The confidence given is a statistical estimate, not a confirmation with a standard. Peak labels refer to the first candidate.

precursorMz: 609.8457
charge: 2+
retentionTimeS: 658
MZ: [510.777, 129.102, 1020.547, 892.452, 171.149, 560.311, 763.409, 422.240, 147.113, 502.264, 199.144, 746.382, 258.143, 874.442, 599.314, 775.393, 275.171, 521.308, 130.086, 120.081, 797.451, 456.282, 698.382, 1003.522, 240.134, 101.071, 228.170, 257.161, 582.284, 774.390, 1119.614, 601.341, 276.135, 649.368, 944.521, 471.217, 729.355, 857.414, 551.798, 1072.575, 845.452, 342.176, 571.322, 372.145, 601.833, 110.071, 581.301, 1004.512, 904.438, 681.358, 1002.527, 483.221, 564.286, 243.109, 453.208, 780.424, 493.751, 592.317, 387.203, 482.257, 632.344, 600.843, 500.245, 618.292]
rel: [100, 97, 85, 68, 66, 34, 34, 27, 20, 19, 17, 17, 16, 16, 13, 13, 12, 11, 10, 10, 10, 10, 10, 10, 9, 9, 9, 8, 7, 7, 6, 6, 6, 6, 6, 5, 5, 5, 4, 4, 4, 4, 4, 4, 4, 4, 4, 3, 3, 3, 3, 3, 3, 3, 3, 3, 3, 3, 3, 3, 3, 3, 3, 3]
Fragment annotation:
y8^2	510.777
y1-18	129.102
y8	1020.547
y7	892.452
a2	171.149
y9^2	560.311
y6	763.409
y3	422.240
y1	147.113
y8-17^2	502.264
b2	199.144
y6-17	746.382
y2-17	258.143
y7-18	874.442
y2	275.171
y4	521.308
y1-17	130.086
imm F	120.081
b7	797.451
b4	456.282
b6	698.382
y8-17	1003.522
imm Q	101.071
internal-VK	228.170
y2-18	257.161
y9	1119.614
internal-FQ	276.135
y5	649.368
b8	944.521
internal-ENQV	471.217
y9-17^2	551.798
b9	1072.575
internal-NQV	342.176
b6-17	681.358
internal-NQ	243.109
b7-17	780.424
y5-17	632.344
precursor-18^2	600.843
internal-KENQ	500.245
Shortlist:
- VVKENQVFQK, 99%
PTMs: none
Elemental formula: C55H91N15O16
Mass error: +0.0 ppm
Bond coverage: 9 of 9
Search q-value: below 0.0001
Source protein: Threonine--tRNA ligase (thrS, B2UMJ4)
Location: 78-87
Organism: Akkermansia muciniphila
Observed mass: 1217.677 Da
Residues the ladder does not order: none

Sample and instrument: Taxonomy: Akkermansia muciniphila ATCC BAA-835. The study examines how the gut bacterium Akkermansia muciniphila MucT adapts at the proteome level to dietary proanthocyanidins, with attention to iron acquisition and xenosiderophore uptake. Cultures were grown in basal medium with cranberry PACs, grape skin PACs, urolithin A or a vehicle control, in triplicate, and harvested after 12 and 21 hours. Recorded for this sample: strain: MucT (ATCC BAA-835); material: cells; medium: basal medium; treatment: vehicle control; time: 12 h. Digestion enzyme: trypsin. Fragmentation: HCD; instrument: Orbitrap Exploris 480.